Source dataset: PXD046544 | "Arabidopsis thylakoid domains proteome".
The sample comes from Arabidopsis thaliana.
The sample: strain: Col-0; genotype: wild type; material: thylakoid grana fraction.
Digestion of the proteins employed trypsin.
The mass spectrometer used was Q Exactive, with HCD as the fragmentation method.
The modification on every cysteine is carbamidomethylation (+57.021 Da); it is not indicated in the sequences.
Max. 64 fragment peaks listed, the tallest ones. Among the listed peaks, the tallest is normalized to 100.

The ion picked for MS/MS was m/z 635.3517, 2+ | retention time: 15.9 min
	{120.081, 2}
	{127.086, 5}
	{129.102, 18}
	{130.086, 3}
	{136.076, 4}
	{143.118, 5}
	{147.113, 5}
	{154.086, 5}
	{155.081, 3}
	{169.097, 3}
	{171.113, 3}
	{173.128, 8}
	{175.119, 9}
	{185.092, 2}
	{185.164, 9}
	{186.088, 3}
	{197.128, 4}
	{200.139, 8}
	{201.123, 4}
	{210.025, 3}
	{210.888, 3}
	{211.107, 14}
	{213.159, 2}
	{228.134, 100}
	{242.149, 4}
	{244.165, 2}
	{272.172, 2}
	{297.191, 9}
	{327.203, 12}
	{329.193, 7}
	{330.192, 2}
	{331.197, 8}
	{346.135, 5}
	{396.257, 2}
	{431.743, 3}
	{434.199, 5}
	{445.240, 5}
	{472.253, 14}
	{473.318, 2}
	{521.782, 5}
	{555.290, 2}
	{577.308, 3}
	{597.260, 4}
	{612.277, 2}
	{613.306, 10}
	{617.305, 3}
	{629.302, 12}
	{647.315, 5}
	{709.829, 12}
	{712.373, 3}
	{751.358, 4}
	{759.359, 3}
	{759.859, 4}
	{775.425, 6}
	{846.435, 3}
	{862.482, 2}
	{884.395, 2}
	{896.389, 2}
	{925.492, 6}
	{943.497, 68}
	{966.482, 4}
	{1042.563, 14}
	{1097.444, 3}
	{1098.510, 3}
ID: VQVPAKW(+15.99)NPSK [0.90]
Modified residues: oxidation on W7; Molecular formula: C58H92N16O16; Calculated mass: 1268.6877 Da; Error: +0.9 ppm; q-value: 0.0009; Protein: Oxygen-evolving enhancer protein 2-1, chloroplastic (PSBP1, Q42029); Position in protein: 105-115; Precursor neutral mass: 1268.689 Da
Assigned peaks: 147.11: y1; 331.20: y3; 445.24: y4; 647.32: y5; 846.44: y7; 943.50: y8; 472.25: y8^2+; 1042.56: y9; 521.78: y9^2+; 228.13: b2; 327.20: b3; 129.10: y1-H2O; 130.09: y1-NH3; 629.30: y5-H2O; 925.49: y8-H2O; 577.31: y10-NH3^2+; 211.11: b2-NH3; 200.14: a2; 169.10: PA internal; 185.09: PS internal; 197.13: VP internal; 297.19: PAK internal; 396.26: VPAK internal; 613.31: PAKW(+15.99)N internal